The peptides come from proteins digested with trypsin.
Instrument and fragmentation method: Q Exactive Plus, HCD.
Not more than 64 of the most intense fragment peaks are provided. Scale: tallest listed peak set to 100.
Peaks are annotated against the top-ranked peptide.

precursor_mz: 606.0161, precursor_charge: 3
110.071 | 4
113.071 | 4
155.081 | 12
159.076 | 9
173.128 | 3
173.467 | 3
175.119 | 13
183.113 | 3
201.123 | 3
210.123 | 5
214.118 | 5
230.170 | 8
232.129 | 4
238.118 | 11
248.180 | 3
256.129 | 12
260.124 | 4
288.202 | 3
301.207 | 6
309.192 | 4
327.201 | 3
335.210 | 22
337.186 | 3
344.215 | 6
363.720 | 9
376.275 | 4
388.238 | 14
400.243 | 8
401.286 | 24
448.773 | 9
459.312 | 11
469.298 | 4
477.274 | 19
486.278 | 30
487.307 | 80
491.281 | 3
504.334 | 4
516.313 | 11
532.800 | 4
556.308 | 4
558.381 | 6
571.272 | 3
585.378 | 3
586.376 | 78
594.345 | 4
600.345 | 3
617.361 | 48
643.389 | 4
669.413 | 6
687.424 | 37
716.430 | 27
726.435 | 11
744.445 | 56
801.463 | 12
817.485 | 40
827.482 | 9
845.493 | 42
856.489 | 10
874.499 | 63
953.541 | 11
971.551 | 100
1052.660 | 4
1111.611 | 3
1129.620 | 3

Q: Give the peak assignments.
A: {"175.119": "y1", "288.202": "y2", "401.286": "y3", "516.313": "y4", "617.361": "y5", "716.430": "y6", "874.499": "y8", "971.551": "y9", "486.278": "y9++", "1129.620": "y11", "301.207": "b1", "388.238": "b2", "487.307": "b3", "586.376": "b4", "687.424": "b5", "744.445": "b6", "845.493": "b7", "856.489": "y8-H2O", "953.541": "y9-H2O", "477.274": "y9-H2O++", "1111.611": "y11-H2O", "556.308": "y11-H2O++", "469.298": "b3-H2O", "669.413": "b5-H2O", "726.435": "b6-H2O", "827.482": "b7-H2O", "459.312": "a3", "558.381": "a4", "600.345": "precursor-NH3+++", "155.081": "int. PG", "159.076": "int. TG", "173.128": "int. VT-CO", "183.113": "int. VT-H2O", "201.123": "int. VT", "238.118": "int. GTP-H2O", "256.129": "int. GTP", "260.124": "int. TGT", "571.272": "int. PGTVTD", "230.170": "whole tag"}

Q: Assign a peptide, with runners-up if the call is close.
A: (tmt)-ASVVTGTPGTVTDLIR
Reliability: almost certain, 99%